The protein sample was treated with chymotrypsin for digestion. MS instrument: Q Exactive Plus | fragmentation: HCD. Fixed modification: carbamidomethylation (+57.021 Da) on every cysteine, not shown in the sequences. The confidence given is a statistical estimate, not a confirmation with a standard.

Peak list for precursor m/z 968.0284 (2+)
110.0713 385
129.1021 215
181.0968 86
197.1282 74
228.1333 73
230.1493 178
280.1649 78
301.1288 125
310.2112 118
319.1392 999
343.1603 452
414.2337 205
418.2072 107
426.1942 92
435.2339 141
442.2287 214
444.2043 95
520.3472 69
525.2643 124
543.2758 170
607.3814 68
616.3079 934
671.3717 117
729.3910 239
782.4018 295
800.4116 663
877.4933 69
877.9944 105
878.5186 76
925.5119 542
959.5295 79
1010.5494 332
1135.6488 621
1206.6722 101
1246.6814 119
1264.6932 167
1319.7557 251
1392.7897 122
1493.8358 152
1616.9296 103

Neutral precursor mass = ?
Multiplying (m/z − 1.00728) by 2 gives a neutral mass of 1934.042 Da.

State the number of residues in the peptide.
It has 18 residues.

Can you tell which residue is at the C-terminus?
It is tyrosine (Y).

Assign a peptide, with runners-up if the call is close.
AGVDVTKEPIPVLPTVHY (confident)

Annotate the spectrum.
imm(H) 110.0713 | int. PV 197.1282 | b3 228.1333 | int. TK 230.1493 | y2-18 301.1288 | int. IPV 310.2112 | y2 319.1392 | b4 343.1603 | a5 414.2337 | y3 418.2072 | int. PTVH 435.2339 | b5 442.2287 | int. PIPVL 520.3472 | b6-18 525.2643 | b6 543.2758 | int. PVLPTV 607.3814 | y5 616.3079 | b7 671.3717 | y6 729.3910 | b8-18 782.4018 | b8 800.4116 | b17(2+) 877.4933 | b17(2+)+i 877.9944 | y8 925.5119 | b10 1010.5494 | y10 1135.6488 | b12 1206.6722 | y11-18 1246.6814 | y11 1264.6932 | b13 1319.7557 | y12 1392.7897 | y13 1493.8358 | b16 1616.9296

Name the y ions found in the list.
y2, y3, y5, y6, y8, y10, y11, y12 and y13.

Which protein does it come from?
Succinate dehydrogenase [ubiquinone] flavoprotein subunit, mitochondrial (SDHA, P31040), residues 391 to 408.

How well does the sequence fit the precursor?
Expected m/z 968.0329; deviation -4.7 ppm.